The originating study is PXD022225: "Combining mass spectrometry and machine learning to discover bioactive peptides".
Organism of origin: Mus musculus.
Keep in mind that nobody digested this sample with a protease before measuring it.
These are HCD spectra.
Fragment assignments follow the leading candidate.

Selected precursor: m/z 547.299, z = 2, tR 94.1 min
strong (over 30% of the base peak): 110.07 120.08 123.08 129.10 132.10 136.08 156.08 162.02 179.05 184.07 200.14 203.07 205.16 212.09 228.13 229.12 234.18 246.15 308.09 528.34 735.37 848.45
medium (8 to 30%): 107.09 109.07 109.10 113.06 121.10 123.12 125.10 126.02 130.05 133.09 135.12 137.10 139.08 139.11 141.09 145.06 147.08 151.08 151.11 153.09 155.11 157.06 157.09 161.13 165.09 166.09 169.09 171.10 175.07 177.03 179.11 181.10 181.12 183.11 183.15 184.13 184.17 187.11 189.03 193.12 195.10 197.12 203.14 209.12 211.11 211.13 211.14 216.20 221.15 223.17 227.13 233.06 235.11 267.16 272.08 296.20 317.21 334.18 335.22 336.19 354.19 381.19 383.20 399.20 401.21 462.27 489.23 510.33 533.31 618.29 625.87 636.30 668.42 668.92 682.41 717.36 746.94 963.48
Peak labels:
| m/z | ion |
|---|---|
| 132.10 | y1 |
| 246.15 | y2 |
| 203.07 | b2 |
| 489.23 | b5 |
| 636.30 | b6 |
| 735.37 | b7 |
| 848.45 | b8 |
| 228.13 | y2-H2O |
| 229.12 | y2-NH3 |
| 618.29 | b6-H2O |
| 717.36 | b7-H2O |
| 175.07 | a2 |
| 334.18 | int SFV |
| 462.27 | int KSFV |
| 120.08 | F immonium |
Putative peptide: SDAKSFVLNL (prob. 0.99)
Modified residues: none
Elemental formula: C49H80N12O16
Calculated monoisotopic mass: 1092.5815 Da
Intensity explained: 24%
Bonds covered: 6 of 9
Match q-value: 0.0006
Protein: Galectin-1 (Lgals1, P16045)
Protein positions: 26-35
Precursor neutral mass: 1092.583 Da